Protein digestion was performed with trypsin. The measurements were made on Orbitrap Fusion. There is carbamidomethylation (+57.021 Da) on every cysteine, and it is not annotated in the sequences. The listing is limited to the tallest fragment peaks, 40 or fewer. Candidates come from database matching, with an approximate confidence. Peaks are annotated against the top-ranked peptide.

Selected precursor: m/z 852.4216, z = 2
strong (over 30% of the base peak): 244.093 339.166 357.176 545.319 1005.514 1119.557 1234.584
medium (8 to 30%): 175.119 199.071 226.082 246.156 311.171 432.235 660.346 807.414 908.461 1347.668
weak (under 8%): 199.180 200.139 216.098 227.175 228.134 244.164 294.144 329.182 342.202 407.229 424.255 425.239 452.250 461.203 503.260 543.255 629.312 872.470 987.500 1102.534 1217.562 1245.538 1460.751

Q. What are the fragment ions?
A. {"y8": 1005.514, "b2": 244.093, "y10": 1234.584, "y9": 1119.557, "b3": 357.176, "y4": 545.319, "b3-H2O": 339.166, "b2-H2O": 226.082, "y11": 1347.668, "y3": 432.235, "y5": 660.346, "y1": 175.119, "y6": 807.414, "y2": 246.156, "y7": 908.461, "PTFD internal": 461.203, "y10-NH3": 1217.562, "b4-H2O": 452.250, "LLD internal": 342.202, "y9-NH3": 1102.534, "LL-CO internal": 199.180, "y8-H2O": 987.500, "y8^2+": 503.260, "a2": 216.098, "NL internal": 228.134, "y12": 1460.751, "NL-CO internal": 200.139, "a3": 329.182, "LL internal": 227.175}

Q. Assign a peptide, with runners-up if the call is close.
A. ENLLDNPTFDLWAR 0.99

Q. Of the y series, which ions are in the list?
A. y1, y2, y3, y4, y5, y6, y7, y8, y9, y10, y11 and y12.

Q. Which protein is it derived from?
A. BNR/Asp-box repeat domain protein (SPO2210, Q5LRB9, Ruegeria pomeroyi), residues 392 to 405.

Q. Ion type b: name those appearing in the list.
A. b2 and b3.